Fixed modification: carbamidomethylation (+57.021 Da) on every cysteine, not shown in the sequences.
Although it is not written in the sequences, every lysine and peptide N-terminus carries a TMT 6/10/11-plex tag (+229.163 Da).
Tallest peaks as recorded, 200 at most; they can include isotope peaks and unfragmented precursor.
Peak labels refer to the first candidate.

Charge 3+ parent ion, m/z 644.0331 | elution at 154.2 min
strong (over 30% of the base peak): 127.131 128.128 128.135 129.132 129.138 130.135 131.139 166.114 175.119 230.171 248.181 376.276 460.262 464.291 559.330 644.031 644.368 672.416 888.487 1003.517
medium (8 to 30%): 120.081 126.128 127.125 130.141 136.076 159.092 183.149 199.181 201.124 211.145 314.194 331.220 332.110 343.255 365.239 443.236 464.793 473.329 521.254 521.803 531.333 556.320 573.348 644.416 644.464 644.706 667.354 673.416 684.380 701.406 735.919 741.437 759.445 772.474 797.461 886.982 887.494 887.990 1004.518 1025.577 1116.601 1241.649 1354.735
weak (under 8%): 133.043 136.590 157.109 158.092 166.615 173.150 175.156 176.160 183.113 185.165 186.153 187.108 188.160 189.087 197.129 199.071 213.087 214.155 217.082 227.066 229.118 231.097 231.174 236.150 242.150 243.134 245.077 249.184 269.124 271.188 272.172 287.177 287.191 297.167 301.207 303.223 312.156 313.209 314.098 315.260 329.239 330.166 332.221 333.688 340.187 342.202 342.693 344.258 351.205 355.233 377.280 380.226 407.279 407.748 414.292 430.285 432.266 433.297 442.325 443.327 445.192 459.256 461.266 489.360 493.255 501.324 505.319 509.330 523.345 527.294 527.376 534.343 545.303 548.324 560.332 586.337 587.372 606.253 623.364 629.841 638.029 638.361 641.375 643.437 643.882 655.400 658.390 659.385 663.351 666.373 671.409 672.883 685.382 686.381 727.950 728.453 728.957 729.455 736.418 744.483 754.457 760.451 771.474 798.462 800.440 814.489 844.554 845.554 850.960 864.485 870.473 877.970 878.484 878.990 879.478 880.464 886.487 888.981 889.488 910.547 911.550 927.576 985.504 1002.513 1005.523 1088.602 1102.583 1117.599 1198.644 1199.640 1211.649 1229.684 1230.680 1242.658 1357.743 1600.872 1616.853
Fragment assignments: [(175.119, "y(1)+"), (166.114, "y(2)++"), (573.348, "y(4)+"), (287.177, "y(4)++"), (701.406, "y(5)+"), (351.205, "y(5)++"), (814.489, "y(6)+"), (407.748, "y(6)++"), (927.576, "y(7)+"), (464.291, "y(7)++"), (521.803, "y(8)++"), (629.841, "y(10)++"), (735.919, "y(12)++"), (800.440, "y(13)++"), (331.220, "b(1)+"), (460.262, "b(2)+"), (559.330, "b(3)+"), (672.416, "b(4)+"), (759.445, "b(5)+"), (888.487, "b(6)+"), (1003.517, "b(7)+"), (1116.601, "b(8)+"), (1229.684, "b(9)+"), (1357.743, "b(10)+"), (878.484, "b(13)++"), (157.109, "y(1)-H2O+"), (158.092, "y(1)-NH3+"), (313.209, "y(2)-H2O+"), (314.194, "y(2)-NH3+"), (443.236, "y(3)-NH3+"), (556.320, "y(4)-NH3+"), (684.380, "y(5)-NH3+"), (342.202, "y(5)-H2O++"), (342.693, "y(5)-NH3++"), (797.461, "y(6)-NH3+"), (910.547, "y(7)-NH3+"), (1025.577, "y(8)-NH3+"), (1241.649, "y(10)-NH3+"), (1354.735, "y(11)-NH3+"), (741.437, "b(5)-H2O+"), (870.473, "b(6)-H2O+"), (985.504, "b(7)-H2O+"), (303.223, "a(1)+"), (432.266, "a(2)+"), (531.333, "a(3)+"), (644.416, "a(4)+"), (1088.602, "a(8)+"), (638.029, "parent-H2O+++"), (644.031, "parent+++"), (183.113, "int LS-H2O"), (189.087, "int SE-CO"), (199.071, "int SE-H2O"), (201.124, "int LS"), (214.155, "int LQ-CO"), (217.082, "int SE"), (227.066, "int ED-H2O"), (229.118, "int EV"), (242.150, "int LQ"), (243.134, "int IE"), (245.077, "int ED"), (312.156, "int LSE-H2O"), (314.098, "int SED-H2O"), (330.166, "int LSE"), (332.110, "int SED"), (355.233, "int LLQ"), (445.192, "int LSED"), (527.294, "int QIER"), (230.171, "intact tag"), (126.128, "tag reporter"), (127.125, "tag reporter"), (127.131, "tag reporter"), (128.128, "tag reporter"), (128.135, "tag reporter"), (129.132, "tag reporter"), (129.138, "tag reporter"), (130.135, "tag reporter"), (130.141, "tag reporter"), (131.139, "tag reporter"), (166.615, "y(2)++ isotope"), (231.174, "intact tag isotope"), (332.221, "b(1)+ isotope"), (461.266, "b(2)+ isotope"), (464.793, "y(7)++ isotope"), (560.332, "b(3)+ isotope"), (638.361, "parent-H2O+++ isotope"), (644.368, "parent+++ isotope"), (644.706, "parent+++ 2nd isotope"), (673.416, "b(4)+ isotope"), (685.382, "y(5)-NH3+ isotope"), (686.381, "y(5)-NH3+ 2nd isotope"), (736.418, "y(12)++ isotope"), (760.451, "b(5)+ isotope"), (798.462, "y(6)-NH3+ isotope"), (878.990, "b(13)++ isotope"), (889.488, "b(6)+ isotope"), (911.550, "y(7)-NH3+ isotope"), (1004.518, "b(7)+ isotope"), (1005.523, "b(7)+ 2nd isotope"), (1117.599, "b(8)+ isotope"), (1230.680, "b(9)+ isotope"), (1242.658, "y(10)-NH3+ isotope")]
Interpretation: TEVLSEDLLQIERR (confidence 99%)
Modifications: only the fixed ones
Molecular formula: C80[13C]4H145N22[15N]O28
Calculated monoisotopic mass: 1929.0734 Da
Precursor error: +2.1 ppm
Explained intensity: 74%
Bond coverage: 12 of 13
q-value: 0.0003
Protein match: Rho GTPase-activating protein 17 (ARHGAP17, Q68EM7)
Residues: 22-35
Observed mass: 1929.077 Da
Order not fixed by the main ion series: I11-E12

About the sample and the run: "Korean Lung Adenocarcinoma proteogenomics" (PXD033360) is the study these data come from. Species sampled: Homo sapiens. Recorded for this sample: material: lung tissue; clinical group: never-smoker lung adenocarcinoma without EGFR or ALK alteration; extract: tryptic peptides, high-pH reversed-phase fraction, global proteome; fraction: 8. Digestion enzyme: trypsin. The instrument was Q Exactive, and the fragmentation method was HCD.